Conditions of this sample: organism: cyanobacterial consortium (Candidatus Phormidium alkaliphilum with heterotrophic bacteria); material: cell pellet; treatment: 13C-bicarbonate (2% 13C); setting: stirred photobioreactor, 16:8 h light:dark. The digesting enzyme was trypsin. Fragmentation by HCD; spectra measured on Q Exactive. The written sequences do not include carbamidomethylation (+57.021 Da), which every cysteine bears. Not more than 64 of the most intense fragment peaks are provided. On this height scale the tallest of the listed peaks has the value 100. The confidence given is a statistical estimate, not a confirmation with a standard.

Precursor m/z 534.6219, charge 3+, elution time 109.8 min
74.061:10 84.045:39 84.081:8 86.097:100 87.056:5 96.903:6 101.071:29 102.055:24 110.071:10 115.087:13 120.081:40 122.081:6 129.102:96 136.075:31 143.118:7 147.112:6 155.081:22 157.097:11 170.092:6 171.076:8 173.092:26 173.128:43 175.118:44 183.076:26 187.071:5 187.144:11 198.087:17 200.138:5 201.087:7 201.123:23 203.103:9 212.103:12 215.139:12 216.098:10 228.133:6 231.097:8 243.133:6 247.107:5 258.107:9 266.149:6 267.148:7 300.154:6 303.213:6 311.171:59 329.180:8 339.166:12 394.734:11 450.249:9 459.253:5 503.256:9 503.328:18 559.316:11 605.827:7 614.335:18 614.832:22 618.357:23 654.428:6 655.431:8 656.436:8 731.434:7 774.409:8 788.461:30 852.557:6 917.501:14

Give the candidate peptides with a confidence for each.
EAGVQSLEGLDSLKR, probability 99%

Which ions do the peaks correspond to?
mz,ion
86.097,immonium L/I
311.171,int(QSL-H2O)
175.118,y1+
84.045,immonium E-H2O
788.461,y7+
101.071,immonium Q
183.076,b2-H2O+
173.092,a2+
102.055,a1+
618.357,y5+
614.832,y11-NH3++
503.328,y4+
614.335,y11-H2O++
917.501,y8+
339.166,b4-H2O+
559.316,y10++
394.734,y7++
258.107,b3+
450.249,y8-H2O++
84.081,immonium K-NH3
329.180,int(QSL)
731.434,y6+
201.087,b2+
303.213,y2+
228.133,int(AGV)
300.154,int(LEG)
459.253,y8++
200.138,y3-NH3++

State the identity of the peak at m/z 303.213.
What appears at m/z 303.213 is y2+, namely the last 2 residues (KR), charge 1+.